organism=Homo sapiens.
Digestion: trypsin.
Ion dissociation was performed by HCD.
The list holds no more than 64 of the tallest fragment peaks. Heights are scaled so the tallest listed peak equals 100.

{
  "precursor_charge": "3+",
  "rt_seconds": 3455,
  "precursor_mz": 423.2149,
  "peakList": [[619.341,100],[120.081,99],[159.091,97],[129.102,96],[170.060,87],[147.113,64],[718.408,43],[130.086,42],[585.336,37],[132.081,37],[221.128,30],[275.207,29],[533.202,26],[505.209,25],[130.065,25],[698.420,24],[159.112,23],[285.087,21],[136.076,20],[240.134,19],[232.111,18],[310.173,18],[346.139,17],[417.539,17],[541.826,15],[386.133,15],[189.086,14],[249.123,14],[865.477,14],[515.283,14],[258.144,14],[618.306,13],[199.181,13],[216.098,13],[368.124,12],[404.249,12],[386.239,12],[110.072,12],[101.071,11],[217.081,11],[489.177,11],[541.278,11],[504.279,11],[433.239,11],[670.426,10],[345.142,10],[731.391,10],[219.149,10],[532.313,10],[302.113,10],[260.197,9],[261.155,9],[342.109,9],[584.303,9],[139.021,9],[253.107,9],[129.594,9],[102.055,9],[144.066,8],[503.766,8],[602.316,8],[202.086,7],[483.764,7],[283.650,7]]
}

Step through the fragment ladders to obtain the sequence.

A neutral mass of 1266.623 Da follows from the precursor at m/z 423.2149 with charge 3+.

y series, C-terminal residue first, counted from water plus a proton (19.018):
y1 147.113: +128.095 = K
y2 275.207: +128.094 = K
y3 404.249: +129.042 = E
y4 532.313: +128.064 = Q
y5 619.341: +87.028 = S
y6 718.408: +99.067 = V
y7 865.477: +147.069 = F
Remainder from the last y ion to MH+: 402.15 = a gap of unknown composition

Sequence with mass gaps: [gap 402.15]FVSQEKK.

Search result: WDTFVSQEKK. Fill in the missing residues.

- WDT: calculated 402.154, observed 402.15
Peptide mass: 1266.624 Da (calculated).

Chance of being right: 0.99
Peak labels: 619.34 y5; 120.08 imm F; 159.09 imm W; 129.10 y1-H2O; 147.11 y1; 718.41 y6; 130.09 y1-NH3; 221.13 int. TF-CO; 275.21 y2; 310.17 y5++; 417.54 p-NH3+++; 189.09 int. DT-CO; 249.12 int. TF; 865.48 y7; 515.28 y4-NH3; 258.14 y4-NH3++; 216.10 int. SQ; 404.25 y3; 386.24 y3-H2O; 101.07 imm Q; 217.08 int. DT; 541.28 y9++; 433.24 y7++; 345.14 int. SQE; 532.31 y4; 302.11 b2; 129.59 y2-NH3++; 102.06 imm E; 602.32 y5-NH3; 483.76 y8++